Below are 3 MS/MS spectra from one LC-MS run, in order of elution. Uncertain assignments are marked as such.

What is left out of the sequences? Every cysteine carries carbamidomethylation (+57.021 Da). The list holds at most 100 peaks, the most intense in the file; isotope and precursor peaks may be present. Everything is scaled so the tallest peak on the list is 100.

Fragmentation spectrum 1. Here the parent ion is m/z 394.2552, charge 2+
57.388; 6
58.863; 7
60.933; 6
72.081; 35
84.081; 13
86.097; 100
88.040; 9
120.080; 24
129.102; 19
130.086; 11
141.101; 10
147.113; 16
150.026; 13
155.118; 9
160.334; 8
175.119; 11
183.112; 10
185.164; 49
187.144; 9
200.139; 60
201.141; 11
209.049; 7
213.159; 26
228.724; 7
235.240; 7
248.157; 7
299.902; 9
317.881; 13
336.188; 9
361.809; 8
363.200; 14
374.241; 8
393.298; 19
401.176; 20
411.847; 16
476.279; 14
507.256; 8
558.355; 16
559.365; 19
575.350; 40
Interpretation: LVVLTSR
Estimated probability: 65%
Lower-ranked matches: another sequence or form (prob. 35%)
Peak annotations:
86.097: imm. L/I
185.164: a2
575.350: y5
72.081: imm. V
213.159: b2
476.279: y4
363.200: y3
175.119: y1

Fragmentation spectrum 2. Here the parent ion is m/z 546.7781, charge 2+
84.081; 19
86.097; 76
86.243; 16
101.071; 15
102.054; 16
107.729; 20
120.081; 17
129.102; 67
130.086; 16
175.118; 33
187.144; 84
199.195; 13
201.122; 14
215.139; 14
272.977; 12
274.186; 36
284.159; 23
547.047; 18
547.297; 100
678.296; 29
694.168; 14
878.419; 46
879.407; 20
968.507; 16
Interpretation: TLSISSDDVR
Estimated probability: 65%
Lower-ranked matches: another sequence or form (prob. 35%)
Peak annotations:
187.144: a2
86.097: imm. L/I
878.419: y8
274.186: y2
175.118: y1
678.296: y6
284.159: b3-H2O
201.122: LS internal
215.139: b2

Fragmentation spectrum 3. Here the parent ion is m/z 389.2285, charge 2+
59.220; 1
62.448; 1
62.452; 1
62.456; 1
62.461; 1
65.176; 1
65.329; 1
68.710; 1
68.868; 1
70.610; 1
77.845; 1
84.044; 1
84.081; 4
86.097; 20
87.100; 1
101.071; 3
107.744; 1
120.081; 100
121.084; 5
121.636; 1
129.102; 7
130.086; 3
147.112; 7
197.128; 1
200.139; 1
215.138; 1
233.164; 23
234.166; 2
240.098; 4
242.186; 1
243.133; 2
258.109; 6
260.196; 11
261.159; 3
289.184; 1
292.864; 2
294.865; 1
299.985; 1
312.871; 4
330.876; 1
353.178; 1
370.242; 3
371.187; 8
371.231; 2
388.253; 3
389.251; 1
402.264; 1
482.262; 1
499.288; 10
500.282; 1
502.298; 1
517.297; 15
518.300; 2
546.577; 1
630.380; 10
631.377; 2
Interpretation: FIDAAIK
Estimated probability: 80%
Lower-ranked matches: FIGAIEK (prob. 10%)
More than one peptide fits the precursor and some of the fragments.
Peak annotations under the best match:
120.081: imm. F
233.164: a2
86.097: imm. L/I
517.297: y5
260.196: y2
630.380: y6
499.288: y5-H2O
129.102: y1-H2O
147.112: y1
258.109: DAA internal
121.084: imm. F isotope
84.081: imm. K-NH3
261.159: b2
130.086: y1-NH3
518.300: y5 isotope
234.166: a2 isotope
242.186: y2-H2O
87.100: imm. L/I isotope

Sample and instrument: Sampled organism(s): Aspergillus brasiliensis CBS 101740. Conditions of this sample: strain: CBS 101740; material: conidia; treatment: untreated control; dose: 0 J/cm2. Digestion of the proteins employed trypsin. Source instrument: Q Exactive HF.